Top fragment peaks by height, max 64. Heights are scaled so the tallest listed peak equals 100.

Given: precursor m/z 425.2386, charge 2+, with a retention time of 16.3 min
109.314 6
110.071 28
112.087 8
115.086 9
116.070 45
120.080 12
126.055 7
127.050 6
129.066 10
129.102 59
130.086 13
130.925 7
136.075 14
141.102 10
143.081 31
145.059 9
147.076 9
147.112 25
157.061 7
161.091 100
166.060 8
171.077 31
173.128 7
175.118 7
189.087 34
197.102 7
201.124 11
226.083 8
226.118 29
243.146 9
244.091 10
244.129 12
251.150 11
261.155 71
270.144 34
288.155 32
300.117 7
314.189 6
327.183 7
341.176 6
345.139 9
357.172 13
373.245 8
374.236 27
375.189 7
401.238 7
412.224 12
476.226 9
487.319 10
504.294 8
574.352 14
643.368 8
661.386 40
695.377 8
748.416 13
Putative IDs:
  TSSSLINK [0.99]
Chemical formula: C35H64N10O14; Theoretical neutral mass: 848.4603 Da; Bond coverage: 7 of 7
Annotation: {"y(1)": 147.112, "y(2)": 261.155, "y(3)": 374.236, "y(4)": 487.319, "y(5)": 574.352, "y(6)": 661.386, "y(7)": 748.416, "b(2)": 189.087, "b(5)": 476.226, "y(1)-H2O": 129.102, "y(1)-NH3": 130.086, "y(2)-H2O": 243.146, "y(2)-NH3": 244.129, "y(6)-H2O": 643.368, "b(2)-H2O": 171.077, "b(4)-H2O": 345.139, "a(2)": 161.091, "internal SL-CO": 173.128, "internal SL": 201.124, "internal SSL-H2O": 270.144, "internal SSL": 288.155, "internal SSSL": 375.189, "internal SSLI": 401.238}

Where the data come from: Biological source: Saccharomycopsis capsularis. The study asks whether the conserved tRNA-Leu(CAG) gene in Saccharomycopsis yeasts causes CUG codons to be translated as leucine, particularly during sporulation. This dataset profiles the proteome of vegetatively grown S. capsularis CBS7262. One sample was analysed as a fractionated digest and as a whole cell lysate, to check CUG codon translation by mass spectrometry. Experimental condition: strain: CBS7262; material: cells; time: vegetative growth, 3 days; medium: YPD agar. The peptides result from digestion with trypsin. Instrument used: Q Exactive. Fragmentation used: HCD.